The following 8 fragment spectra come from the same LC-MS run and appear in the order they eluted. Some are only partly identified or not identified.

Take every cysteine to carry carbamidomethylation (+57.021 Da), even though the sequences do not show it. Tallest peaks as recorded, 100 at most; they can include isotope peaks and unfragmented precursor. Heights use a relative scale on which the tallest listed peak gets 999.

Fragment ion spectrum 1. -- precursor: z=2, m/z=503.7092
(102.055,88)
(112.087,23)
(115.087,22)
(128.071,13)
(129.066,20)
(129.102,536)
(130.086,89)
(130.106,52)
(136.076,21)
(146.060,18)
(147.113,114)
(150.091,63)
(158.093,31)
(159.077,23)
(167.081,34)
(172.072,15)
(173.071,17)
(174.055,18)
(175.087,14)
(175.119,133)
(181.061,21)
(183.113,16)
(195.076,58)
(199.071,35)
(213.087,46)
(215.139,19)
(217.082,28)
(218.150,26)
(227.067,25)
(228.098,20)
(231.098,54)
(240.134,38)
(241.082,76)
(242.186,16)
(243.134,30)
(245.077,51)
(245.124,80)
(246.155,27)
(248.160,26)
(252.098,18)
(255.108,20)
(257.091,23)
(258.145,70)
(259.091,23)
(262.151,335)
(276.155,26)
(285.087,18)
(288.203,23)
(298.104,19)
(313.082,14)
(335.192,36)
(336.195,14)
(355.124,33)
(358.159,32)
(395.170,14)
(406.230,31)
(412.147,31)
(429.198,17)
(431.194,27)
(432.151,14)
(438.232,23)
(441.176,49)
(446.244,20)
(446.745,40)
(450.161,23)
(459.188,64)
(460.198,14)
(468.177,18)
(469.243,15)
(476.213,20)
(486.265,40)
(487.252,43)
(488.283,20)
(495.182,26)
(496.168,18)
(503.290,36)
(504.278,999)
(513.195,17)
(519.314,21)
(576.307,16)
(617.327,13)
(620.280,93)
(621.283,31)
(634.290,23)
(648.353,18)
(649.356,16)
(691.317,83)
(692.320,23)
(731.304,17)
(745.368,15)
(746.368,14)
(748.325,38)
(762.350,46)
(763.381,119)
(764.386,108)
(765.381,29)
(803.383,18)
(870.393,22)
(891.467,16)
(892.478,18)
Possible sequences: none found
Part of the spectrum fits: LKDELASTK (2+, m/z 502.78): 147.113 [y1], 242.186 [b2], 248.160 [y2], 335.192 [y3], 406.230 [y4], 519.314 [y5], 648.353 [y6], 763.381 [y7]

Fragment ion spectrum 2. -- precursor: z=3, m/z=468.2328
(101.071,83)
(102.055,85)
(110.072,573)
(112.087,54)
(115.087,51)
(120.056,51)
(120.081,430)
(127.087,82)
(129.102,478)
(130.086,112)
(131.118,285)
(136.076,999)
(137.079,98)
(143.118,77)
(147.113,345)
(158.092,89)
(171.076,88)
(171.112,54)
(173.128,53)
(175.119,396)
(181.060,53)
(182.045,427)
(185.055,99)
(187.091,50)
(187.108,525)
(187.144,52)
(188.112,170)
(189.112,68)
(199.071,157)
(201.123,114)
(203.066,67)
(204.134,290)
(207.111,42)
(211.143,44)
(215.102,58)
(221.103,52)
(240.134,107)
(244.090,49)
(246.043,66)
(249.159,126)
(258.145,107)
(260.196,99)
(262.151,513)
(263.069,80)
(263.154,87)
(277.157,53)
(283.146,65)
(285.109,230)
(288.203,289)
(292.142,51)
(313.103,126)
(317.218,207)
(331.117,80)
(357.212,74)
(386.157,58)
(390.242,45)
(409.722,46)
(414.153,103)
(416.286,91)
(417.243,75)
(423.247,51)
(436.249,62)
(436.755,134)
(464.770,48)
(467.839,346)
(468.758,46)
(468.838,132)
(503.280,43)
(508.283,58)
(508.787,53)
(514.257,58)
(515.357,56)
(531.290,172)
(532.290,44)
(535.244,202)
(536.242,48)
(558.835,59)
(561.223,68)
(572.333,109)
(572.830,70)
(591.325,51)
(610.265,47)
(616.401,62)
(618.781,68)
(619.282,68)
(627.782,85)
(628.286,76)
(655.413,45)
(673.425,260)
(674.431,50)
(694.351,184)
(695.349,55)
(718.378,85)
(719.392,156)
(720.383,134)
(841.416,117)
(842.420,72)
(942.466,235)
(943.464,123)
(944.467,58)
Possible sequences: not identified

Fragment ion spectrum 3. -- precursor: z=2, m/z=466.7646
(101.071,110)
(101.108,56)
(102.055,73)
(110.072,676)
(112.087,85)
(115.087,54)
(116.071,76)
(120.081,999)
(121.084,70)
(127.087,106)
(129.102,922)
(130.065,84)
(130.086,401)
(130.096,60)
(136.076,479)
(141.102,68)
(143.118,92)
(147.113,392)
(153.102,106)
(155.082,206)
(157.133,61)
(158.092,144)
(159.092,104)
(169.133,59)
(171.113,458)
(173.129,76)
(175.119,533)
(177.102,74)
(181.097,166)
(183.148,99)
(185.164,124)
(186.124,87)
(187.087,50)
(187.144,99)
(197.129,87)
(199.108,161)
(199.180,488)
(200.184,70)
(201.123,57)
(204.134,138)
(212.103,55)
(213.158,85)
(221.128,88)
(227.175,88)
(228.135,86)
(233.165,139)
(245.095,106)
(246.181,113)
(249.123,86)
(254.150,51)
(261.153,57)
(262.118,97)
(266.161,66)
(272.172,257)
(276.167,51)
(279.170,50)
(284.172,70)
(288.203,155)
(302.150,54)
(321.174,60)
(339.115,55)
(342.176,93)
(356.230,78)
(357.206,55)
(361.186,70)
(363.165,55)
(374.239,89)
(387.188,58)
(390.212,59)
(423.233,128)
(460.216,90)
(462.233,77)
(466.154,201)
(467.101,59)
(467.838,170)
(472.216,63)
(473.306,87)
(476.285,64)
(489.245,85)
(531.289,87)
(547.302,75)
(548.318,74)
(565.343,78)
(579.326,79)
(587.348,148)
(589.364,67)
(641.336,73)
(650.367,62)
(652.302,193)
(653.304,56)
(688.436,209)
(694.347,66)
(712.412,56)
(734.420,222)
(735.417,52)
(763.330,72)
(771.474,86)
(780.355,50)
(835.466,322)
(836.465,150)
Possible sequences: no peptide assigned

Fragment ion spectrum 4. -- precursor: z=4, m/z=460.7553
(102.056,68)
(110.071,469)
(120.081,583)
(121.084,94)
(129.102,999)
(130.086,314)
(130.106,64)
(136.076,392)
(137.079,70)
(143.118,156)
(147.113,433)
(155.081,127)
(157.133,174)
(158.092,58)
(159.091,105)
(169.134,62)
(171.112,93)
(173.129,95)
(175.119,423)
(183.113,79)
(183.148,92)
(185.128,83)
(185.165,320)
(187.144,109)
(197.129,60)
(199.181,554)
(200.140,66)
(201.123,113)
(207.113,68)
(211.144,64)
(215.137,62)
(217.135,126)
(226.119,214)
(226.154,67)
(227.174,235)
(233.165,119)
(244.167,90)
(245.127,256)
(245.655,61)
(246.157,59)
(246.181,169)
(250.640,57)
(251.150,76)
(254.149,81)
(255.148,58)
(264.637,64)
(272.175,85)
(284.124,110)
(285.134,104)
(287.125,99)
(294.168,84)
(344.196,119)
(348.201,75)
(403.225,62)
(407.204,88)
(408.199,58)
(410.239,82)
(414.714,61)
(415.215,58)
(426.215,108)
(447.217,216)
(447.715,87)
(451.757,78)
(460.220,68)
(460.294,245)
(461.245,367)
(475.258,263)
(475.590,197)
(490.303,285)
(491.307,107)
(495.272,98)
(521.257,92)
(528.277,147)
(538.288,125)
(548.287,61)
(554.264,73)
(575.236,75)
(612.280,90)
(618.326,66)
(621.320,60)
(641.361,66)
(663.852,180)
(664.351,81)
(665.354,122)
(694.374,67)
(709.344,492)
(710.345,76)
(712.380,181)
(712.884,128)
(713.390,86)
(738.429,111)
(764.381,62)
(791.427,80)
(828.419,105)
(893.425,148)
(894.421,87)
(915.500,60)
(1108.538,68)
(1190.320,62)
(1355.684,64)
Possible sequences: unknown

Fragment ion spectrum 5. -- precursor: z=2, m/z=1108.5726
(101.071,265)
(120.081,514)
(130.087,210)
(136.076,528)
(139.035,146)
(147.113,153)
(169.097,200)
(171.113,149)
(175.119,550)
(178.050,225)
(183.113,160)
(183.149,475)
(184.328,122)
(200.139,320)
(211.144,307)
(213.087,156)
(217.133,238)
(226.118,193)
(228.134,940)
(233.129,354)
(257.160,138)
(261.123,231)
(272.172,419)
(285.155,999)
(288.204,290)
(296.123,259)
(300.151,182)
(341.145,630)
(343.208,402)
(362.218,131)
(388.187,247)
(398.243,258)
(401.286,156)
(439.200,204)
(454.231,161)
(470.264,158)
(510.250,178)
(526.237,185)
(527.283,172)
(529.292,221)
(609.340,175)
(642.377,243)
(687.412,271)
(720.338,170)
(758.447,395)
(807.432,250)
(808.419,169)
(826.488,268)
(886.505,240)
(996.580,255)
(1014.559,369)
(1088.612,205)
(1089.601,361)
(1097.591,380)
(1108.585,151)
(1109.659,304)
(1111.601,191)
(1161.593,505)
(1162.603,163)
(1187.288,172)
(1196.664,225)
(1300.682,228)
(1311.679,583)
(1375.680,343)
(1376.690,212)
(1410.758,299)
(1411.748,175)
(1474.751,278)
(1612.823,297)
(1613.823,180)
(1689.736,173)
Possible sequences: unidentified

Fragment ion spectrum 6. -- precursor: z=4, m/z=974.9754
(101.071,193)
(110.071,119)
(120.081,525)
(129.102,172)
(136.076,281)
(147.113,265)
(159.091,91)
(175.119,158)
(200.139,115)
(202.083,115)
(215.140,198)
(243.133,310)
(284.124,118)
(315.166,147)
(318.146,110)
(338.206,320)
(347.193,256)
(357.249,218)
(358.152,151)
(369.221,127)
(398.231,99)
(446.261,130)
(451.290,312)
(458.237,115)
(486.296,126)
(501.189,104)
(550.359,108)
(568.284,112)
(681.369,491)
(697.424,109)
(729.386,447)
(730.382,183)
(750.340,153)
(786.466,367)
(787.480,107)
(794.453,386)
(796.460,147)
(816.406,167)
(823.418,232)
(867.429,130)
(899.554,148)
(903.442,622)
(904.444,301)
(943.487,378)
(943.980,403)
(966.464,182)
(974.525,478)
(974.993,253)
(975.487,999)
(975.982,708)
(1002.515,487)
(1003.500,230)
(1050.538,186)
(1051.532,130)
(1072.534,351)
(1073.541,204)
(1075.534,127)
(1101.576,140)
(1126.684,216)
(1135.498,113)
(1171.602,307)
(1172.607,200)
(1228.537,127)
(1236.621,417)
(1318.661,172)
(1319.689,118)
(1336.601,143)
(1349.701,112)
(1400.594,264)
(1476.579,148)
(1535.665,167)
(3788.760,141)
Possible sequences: no reliable match
Part of the spectrum fits: ELVTGTLWNLSSYEPLK (2+, m/z 975.52): 147.113 [y1], 243.133 [b2], 357.249 [y3], 486.296 [y4], 823.418 [y7], 1236.621 [y10], 1349.701 [y11]

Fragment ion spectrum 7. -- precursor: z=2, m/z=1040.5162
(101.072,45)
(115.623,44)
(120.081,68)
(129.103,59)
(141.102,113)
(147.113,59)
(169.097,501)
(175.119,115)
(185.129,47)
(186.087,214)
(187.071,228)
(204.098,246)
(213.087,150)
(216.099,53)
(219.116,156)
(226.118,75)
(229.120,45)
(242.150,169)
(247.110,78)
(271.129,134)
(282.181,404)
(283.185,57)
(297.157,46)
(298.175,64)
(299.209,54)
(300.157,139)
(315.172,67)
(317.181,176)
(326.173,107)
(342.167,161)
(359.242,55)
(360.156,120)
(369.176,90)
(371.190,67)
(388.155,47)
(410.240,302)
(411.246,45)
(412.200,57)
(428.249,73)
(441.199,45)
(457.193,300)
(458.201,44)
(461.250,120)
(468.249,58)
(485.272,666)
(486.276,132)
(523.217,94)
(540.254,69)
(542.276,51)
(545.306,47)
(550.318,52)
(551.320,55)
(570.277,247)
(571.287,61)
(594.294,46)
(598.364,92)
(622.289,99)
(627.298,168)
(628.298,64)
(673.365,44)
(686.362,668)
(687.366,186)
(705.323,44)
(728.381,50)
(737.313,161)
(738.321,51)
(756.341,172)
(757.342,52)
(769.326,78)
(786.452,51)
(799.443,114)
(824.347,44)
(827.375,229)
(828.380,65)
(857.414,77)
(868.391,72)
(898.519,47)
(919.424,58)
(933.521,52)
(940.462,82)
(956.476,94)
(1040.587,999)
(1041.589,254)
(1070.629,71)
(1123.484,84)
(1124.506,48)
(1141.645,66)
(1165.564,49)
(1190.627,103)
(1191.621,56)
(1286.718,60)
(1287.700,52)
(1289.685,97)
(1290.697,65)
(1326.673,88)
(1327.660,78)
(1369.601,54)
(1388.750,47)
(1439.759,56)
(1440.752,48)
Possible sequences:
1. M[Oxidation]VPDFYVDSIADLLPALQG, probability 90%
Modified residues: oxidation on M1
Explained intensity: 33%
Cleavages seen: 8 of 18
Fragment ions: 101.072 [imm. Q], 120.081 [imm. F], 186.087 [y2-H2O], 187.071 [y2-NH3], 204.098 [y2], 219.116 [a2], 247.110 [b2], 282.181 [int(LPA)], 283.185 [int(LPA) isotope], 300.157 [y3-NH3], 317.181 [y3], 360.156 [int(PDF)], 371.190 [y4-NH3], 410.240 [int(PALQ)], 411.246 [int(PALQ) isotope], 468.249 [y5-NH3], 485.272 [y5], 486.276 [y5 isotope], 523.217 [int(PDFY)], 598.364 [y6], 622.289 [int(PDFYV)], 705.323 [b6-CH4SO], 737.313 [int(PDFYVD)], 738.321 [int(PDFYVD) isotope], 769.326 [b6], 868.391 [b7], 919.424 [b8-CH4SO], 1369.601 [b12]

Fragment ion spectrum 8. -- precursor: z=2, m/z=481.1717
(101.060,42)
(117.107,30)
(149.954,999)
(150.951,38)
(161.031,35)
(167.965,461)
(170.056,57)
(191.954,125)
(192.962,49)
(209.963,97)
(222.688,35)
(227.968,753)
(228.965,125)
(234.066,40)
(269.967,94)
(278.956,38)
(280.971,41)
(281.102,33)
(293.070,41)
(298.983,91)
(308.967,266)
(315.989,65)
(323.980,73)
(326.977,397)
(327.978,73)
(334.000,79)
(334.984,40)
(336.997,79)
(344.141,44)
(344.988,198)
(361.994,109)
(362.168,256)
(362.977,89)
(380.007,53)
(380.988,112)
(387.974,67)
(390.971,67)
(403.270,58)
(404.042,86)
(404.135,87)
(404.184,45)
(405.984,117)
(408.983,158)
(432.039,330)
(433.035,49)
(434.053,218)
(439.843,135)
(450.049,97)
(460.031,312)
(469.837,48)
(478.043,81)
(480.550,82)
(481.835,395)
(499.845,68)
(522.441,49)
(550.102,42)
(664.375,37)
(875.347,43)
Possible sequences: no confident match

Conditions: The origin of the sample is Homo sapiens. Conditions of this sample: strain: VCaP; material: prostate cancer cell line. Digest: trypsin. Spectra from Q Exactive Plus, fragmentation method HCD.